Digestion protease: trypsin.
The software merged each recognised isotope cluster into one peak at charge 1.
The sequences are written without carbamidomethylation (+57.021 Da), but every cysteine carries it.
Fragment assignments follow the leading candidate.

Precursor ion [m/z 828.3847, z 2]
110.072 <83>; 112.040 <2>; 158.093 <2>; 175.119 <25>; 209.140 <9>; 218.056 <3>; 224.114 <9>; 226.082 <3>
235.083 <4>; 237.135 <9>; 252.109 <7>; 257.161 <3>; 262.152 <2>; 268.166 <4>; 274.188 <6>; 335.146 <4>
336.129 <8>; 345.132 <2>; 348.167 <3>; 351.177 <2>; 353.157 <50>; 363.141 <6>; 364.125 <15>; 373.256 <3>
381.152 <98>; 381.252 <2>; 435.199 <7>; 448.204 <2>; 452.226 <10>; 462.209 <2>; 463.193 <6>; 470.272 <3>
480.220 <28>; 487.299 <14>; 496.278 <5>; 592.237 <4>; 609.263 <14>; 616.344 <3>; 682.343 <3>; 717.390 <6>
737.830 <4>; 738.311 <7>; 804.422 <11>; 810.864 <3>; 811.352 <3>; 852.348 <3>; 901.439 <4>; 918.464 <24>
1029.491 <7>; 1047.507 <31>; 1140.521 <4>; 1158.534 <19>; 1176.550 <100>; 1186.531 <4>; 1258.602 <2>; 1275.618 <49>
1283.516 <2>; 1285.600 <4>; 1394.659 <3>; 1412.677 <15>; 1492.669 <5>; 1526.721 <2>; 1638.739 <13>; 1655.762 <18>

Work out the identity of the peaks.
y1 (175.12) | y2 (274.19) | y3 (373.26) | y4 (487.30) | y5 (616.34) | y6 (717.39) | y7 (804.42) | y8 (918.46) | y9 (1047.51) | y10 (1176.55) | y11 (1275.62) | y12 (1412.68) | y13 (1526.72) | b3 (381.15) | b4 (480.22) | b5 (609.26) | b6 (738.31) | b7 (852.35) | b11 (1283.52) | y1-NH3 (158.09) | y2-NH3 (257.16) | y4-NH3 (470.27) | y8-NH3 (901.44) | y9-H2O (1029.49) | y10-H2O (1158.53) | y11-NH3 (1258.60) | y12-H2O (1394.66) | b2-H2O (226.08) | b3-H2O (363.14) | b3-NH3 (364.13) | b4-H2O (462.21) | b4-NH3 (463.19) | b5-NH3 (592.24) | a3 (353.16) | a4 (452.23) | precursor (1655.76) | internal-HV-CO (209.14) | internal-NH-CO (224.11) | internal-HV (237.14) | internal-NH (252.11) | internal-NHV (351.18) | imm. H (110.07)

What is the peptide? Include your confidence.
[Acetyl]-SNHVEENSTENVVR
Conf.: 0.99

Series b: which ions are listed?
b3, b4, b5, b6, b7 and b11.

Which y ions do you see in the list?
y1, y2, y3, y4, y5, y6, y7, y8, y9, y10, y11, y12 and y13.

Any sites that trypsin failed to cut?
No site was missed.